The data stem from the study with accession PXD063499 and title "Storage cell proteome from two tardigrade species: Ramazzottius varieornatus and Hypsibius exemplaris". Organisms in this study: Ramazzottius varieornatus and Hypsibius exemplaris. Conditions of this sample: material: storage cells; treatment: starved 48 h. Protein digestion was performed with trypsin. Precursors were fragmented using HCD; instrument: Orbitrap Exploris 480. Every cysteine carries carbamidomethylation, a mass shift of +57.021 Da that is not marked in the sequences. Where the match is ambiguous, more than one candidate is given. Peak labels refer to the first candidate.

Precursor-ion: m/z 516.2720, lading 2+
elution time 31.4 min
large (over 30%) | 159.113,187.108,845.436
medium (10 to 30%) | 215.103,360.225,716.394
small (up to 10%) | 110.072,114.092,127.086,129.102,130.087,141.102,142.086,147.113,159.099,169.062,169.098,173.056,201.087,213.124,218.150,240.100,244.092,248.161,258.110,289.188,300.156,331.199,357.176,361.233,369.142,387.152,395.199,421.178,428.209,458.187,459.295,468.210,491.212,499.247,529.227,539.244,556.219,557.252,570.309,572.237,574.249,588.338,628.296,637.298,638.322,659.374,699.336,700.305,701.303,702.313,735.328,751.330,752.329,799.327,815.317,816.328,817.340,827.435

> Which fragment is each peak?
147.113 y1 | 218.150 y2 | 289.188 y3 | 360.225 y4 | 459.295 y5 | 588.338 y6 | 659.374 y7 | 716.394 y8 | 845.436 y9 | 187.108 b2 | 129.102 y1-H2O | 130.087 y1-NH3 | 169.098 b2-H2O | 159.113 a2 | 201.087 int(AE) | 240.100 int(EGA-H2O) | 258.110 int(EGA) | 300.156 int(AEV) | 357.176 int(VEGA) | 387.152 int(EGAE)

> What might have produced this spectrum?
SVEGAEVAAAK, 0.99

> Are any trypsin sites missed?
None present.

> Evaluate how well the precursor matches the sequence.
A theoretical m/z of 516.2720 puts the error at 0.0 ppm.